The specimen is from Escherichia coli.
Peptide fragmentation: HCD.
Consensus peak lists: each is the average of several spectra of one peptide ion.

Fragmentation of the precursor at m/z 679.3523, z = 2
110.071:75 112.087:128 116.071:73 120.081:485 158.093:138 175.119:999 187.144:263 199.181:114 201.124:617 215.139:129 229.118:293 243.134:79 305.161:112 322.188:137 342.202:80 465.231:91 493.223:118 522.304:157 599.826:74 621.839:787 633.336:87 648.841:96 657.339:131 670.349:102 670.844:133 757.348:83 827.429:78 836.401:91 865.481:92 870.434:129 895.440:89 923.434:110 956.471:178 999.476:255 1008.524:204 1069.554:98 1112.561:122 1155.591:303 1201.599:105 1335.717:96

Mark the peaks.
175.12 y1
322.19 y2
522.30 y4
865.48 y7
621.84 y10(2+)
229.12 b2
342.20 b3
493.22 b4
836.40 b7
923.43 b8
158.09 y1-NH3
305.16 y2-NH3
633.34 y5-H2O
999.48 y8-NH3
1112.56 y9-NH3
201.12 a2
465.23 a4
895.44 a8
670.35 prec-H2O(2+)
670.84 prec-NH3(2+)
187.14 int(LT-CO)
215.14 int(LT)
112.09 immonium R-NH3
120.08 immonium F

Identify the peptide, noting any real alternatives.
DLIELTESLFR and a sodium ion in place of a proton (+21.982 Da), position not fixed by the fragments - high

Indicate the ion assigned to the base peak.
At m/z 175.119 the ion is y1, which denotes the last residue (R), charge 1+.

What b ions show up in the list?
b2, b3, b4, b7 and b8.

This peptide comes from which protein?
Lysine--tRNA ligase (lysS, P0A8N3), residues 289 to 299; it is shared, with other genes numbering 1.